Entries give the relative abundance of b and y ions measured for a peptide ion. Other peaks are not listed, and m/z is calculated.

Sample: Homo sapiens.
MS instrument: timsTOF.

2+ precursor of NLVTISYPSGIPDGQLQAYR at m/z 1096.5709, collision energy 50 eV
mz=175.119 relInt=66 ann=y(1)
mz=327.203 relInt=42 ann=b(3)
mz=409.219 relInt=31 ann=y(3)
mz=428.250 relInt=37 ann=b(4)
mz=537.278 relInt=64 ann=y(4)
mz=541.334 relInt=28 ann=b(5)
mz=628.366 relInt=83 ann=b(6)
mz=650.362 relInt=39 ann=y(5)
mz=778.421 relInt=22 ann=y(6)
mz=791.430 relInt=27 ann=b(7)
mz=835.442 relInt=35 ann=y(7)
mz=950.469 relInt=18 ann=y(8)
mz=1032.536 relInt=100 ann=b(10)
mz=1047.522 relInt=33 ann=y(9)
mz=1145.620 relInt=20 ann=b(11)
mz=1160.606 relInt=19 ann=y(10)
mz=1401.712 relInt=42 ann=y(13)

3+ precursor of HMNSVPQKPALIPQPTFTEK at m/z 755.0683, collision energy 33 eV
mz=269.107 relInt=49 ann=b(2)
mz=383.150 relInt=44 ann=b(3)
mz=470.182 relInt=53 ann=b(4)
mz=474.245 relInt=31 ann=y(8)++
mz=510.258 relInt=63 ann=b(9)++
mz=530.787 relInt=32 ann=y(9)++
mz=569.250 relInt=38 ann=b(5)
mz=602.319 relInt=54 ann=b(11)++
mz=625.319 relInt=84 ann=y(5)
mz=658.861 relInt=62 ann=b(12)++
mz=666.303 relInt=56 ann=b(6)
mz=671.374 relInt=54 ann=y(12)++
mz=722.372 relInt=39 ann=y(6)
mz=794.361 relInt=35 ann=b(7)
mz=847.977 relInt=46 ann=y(15)++
mz=922.456 relInt=42 ann=b(8)
mz=947.483 relInt=100 ann=y(8)
mz=998.049 relInt=41 ann=y(18)++
mz=1060.567 relInt=23 ann=y(9)
mz=1173.651 relInt=41 ann=y(10)
mz=1203.630 relInt=28 ann=b(11)
mz=1244.688 relInt=5 ann=y(11)
mz=1316.714 relInt=38 ann=b(12)
mz=1341.741 relInt=50 ann=y(12)

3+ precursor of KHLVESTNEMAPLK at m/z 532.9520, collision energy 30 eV
mz=260.197 relInt=51 ann=y(2)
mz=304.182 relInt=91 ann=b(5)++
mz=357.250 relInt=44 ann=y(3)
mz=379.245 relInt=47 ann=b(3)
mz=428.287 relInt=50 ann=y(4)
mz=455.243 relInt=40 ann=b(8)++
mz=478.314 relInt=76 ann=b(4)
mz=519.764 relInt=63 ann=b(9)++
mz=559.327 relInt=37 ann=y(5)
mz=607.356 relInt=29 ann=b(5)
mz=688.370 relInt=61 ann=y(6)
mz=694.388 relInt=33 ann=b(6)
mz=795.436 relInt=64 ann=b(7)
mz=802.413 relInt=44 ann=y(7)
mz=903.460 relInt=36 ann=y(8)
mz=909.479 relInt=39 ann=b(8)
mz=990.492 relInt=100 ann=y(9)
mz=1038.521 relInt=7 ann=b(9)

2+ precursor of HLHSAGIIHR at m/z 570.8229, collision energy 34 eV
mz=251.150 relInt=37 ann=b(2)
mz=312.178 relInt=58 ann=y(2)
mz=388.209 relInt=22 ann=b(3)
mz=538.346 relInt=36 ann=y(4)
mz=595.367 relInt=76 ann=y(5)
mz=666.405 relInt=38 ann=y(6)
mz=753.437 relInt=15 ann=y(7)
mz=890.495 relInt=100 ann=y(8)
mz=1003.580 relInt=31 ann=y(9)

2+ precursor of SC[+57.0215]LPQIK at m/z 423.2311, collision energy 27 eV
mz=248.070 relInt=26 ann=b(2)
mz=260.197 relInt=13 ann=y(2)
mz=388.255 relInt=26 ann=y(3)
mz=485.308 relInt=100 ann=y(4)
mz=586.265 relInt=23 ann=b(5)
mz=598.392 relInt=80 ann=y(5)
mz=758.423 relInt=9 ann=y(6)

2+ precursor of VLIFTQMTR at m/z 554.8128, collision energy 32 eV
mz=407.207 relInt=70 ann=y(3)
mz=535.266 relInt=68 ann=y(4)
mz=636.313 relInt=100 ann=y(5)
mz=783.382 relInt=61 ann=y(6)
mz=896.466 relInt=90 ann=y(7)
mz=1009.550 relInt=35 ann=y(8)